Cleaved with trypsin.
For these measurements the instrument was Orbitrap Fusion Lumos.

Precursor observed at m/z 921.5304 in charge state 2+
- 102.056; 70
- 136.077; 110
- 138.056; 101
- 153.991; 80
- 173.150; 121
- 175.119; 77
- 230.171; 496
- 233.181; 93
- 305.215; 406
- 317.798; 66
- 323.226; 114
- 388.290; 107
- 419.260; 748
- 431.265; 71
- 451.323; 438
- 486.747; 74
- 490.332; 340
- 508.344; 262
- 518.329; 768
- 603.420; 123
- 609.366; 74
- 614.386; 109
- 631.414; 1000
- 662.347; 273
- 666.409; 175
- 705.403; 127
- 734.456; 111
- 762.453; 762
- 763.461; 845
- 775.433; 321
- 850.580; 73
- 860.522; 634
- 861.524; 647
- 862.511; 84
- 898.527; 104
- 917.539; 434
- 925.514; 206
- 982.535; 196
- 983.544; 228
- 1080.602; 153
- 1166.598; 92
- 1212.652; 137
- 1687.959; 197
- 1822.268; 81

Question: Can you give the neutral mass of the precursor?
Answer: The m/z less the proton mass (1.00728), all multiplied by 2, is 1841.046 Da.

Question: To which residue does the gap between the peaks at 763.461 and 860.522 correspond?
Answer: A residue mass of 97.053, that of proline (P), matches the observed gap of 97.061.

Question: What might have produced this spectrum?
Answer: [TMTpro]-NVLMYGPPGTGK[TMTpro]
Estimated probability: 99%

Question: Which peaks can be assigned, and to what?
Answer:
* 136.077 = imm(Y)
* 305.215 = cleaved tag
* 419.260 = b1
* 451.323 = y1
* 490.332 = a2
* 508.344 = y2
* 518.329 = b2
* 603.420 = a3
* 614.386 = b3-17
* 631.414 = b3
* 666.409 = y4
* 734.456 = a4
* 762.453 = b4
* 763.461 = y5
* 860.522 = y6
* 861.524 = y6+i
* 917.539 = y7
* 925.514 = b5
* 982.535 = b6
* 983.544 = b6+i
* 1080.602 = y8

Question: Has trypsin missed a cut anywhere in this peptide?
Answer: No.

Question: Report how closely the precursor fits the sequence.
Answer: That is an error of +5.2 ppm, since the calculated m/z is 921.5256.